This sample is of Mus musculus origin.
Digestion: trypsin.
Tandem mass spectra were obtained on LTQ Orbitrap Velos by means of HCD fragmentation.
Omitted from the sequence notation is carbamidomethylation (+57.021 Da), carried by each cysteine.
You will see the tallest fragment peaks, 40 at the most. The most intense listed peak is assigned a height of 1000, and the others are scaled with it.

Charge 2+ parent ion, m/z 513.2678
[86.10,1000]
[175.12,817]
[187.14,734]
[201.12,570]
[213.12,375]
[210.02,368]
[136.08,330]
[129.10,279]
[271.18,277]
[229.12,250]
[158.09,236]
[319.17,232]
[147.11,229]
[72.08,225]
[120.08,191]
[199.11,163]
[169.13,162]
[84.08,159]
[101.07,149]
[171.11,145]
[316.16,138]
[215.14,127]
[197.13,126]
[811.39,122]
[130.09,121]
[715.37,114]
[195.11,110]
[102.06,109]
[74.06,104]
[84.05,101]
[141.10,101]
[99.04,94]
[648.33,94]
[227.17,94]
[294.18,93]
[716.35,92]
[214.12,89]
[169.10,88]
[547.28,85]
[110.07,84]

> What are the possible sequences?
TIYTIDGSR, high, 99%

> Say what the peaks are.
175.12 is y1, 319.17 is y3, 547.28 is y5, 648.33 is y6, 811.39 is y7, 215.14 is b2, 158.09 is y1-NH3, 316.16 is y6-NH3++, 197.13 is b2-H2O, 74.06 is a1, 187.14 is a2, 86.10 is imm L/I, 136.08 is imm Y